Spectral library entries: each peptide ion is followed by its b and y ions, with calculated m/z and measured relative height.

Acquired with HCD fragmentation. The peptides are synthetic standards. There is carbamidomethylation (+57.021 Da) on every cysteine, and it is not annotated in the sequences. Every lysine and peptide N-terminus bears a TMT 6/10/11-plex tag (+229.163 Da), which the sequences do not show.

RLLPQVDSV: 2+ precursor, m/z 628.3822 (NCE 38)
118.086	40 y1,
205.118	150 y2,
320.145	20 y3,
355.250	90 b4^2,
386.271	70 b1,
419.279	519 b5^2,
468.813	110 b6^2,
499.355	50 b2,
526.327	999 b7^2,
569.843	140 b8^2,
612.439	130 b3,
644.325	50 y6,
709.492	10 b4,
837.551	120 b5,
936.619	20 b6,
1051.646	50 b7

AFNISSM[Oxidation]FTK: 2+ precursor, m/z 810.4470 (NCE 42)
301.207	999 b1,
376.276	729 y1,
448.276	519 b2,
477.323	310 y2,
562.319	949 b3,
624.392	190 y3,
675.403	230 b4,
762.435	150 b5,
849.467	100 b6

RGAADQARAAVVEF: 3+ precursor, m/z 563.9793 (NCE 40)
166.086	709 y1,
193.639	30 b1^2,
222.150	10 b2^2,
257.669	10 b3^2,
293.187	20 b4^2,
295.129	20 y2,
350.701	430 b5^2,
386.271	70 b1,
414.730	30 b6^2,
450.248	20 b7^2,
528.299	110 b8^2,
563.818	120 b9^2,
599.336	669 b10^2,
648.870	999 b11^2,
698.405	280 b12^2,
700.394	250 b5,
762.926	140 b13^2,
828.453	10 b6,
899.490	10 b7,
990.537	30 y9

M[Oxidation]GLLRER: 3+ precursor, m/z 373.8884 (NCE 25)
175.119	859 y1,
230.635	50 y3^2,
287.177	100 y4^2,
304.162	360 y2,
372.230	999 y6^2,
377.206	80 b1,
408.752	100 b5^2,
434.227	649 b2,
460.263	70 y3,
473.273	260 b6^2,
547.311	320 b3,
573.347	50 y4,
660.395	30 b4,
743.452	40 y6

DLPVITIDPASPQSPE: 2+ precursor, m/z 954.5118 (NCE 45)
148.060	40 y1,
245.113	769 y2,
332.145	150 y3,
345.197	999 b1,
458.281	669 b2,
555.334	370 b3,
557.257	20 y5,
654.402	559 b4,
767.486	200 b5,
868.534	90 b6,
1096.645	60 b8

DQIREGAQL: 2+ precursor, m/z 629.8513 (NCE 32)
132.102	60 y1,
260.160	200 y2,
331.198	30 y3,
345.197	939 b1,
371.724	280 b4^2,
388.219	20 y4,
436.245	250 b5^2,
464.756	80 b6^2,
473.256	290 b2,
500.275	220 b7^2,
517.262	30 y5,
564.304	999 b8^2,
586.340	290 b3,
673.363	110 y6,
742.441	30 b4,
786.447	90 y7,
914.505	360 y8,
928.505	20 b6,
999.542	40 b7,
1127.601	10 b8

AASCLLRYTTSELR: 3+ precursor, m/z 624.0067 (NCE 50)
175.119	999 y1,
288.203	719 y2,
301.207	310 b1,
372.244	370 b2,
417.246	30 y3,
459.276	430 b3,
501.292	70 b7^2,
504.278	70 y4,
569.814	10 y9^2,
605.325	80 y5,
619.307	589 b4,
706.373	110 y6,
727.387	10 b11^2,
732.391	280 b5,
845.475	90 b6,
848.451	10 b13^2,
869.436	140 y7

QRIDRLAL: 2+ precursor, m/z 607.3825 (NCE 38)
132.102	77 y1,
203.139	154 y2,
358.229	154 b1,
371.724	461 b4^2,
428.772	461 y7^2,
449.775	538 b5^2,
472.324	999 y4,
506.317	192 b6^2,
514.330	154 b2,
541.835	768 b7^2,
700.435	192 y6,
742.441	615 b4,
856.536	38 y7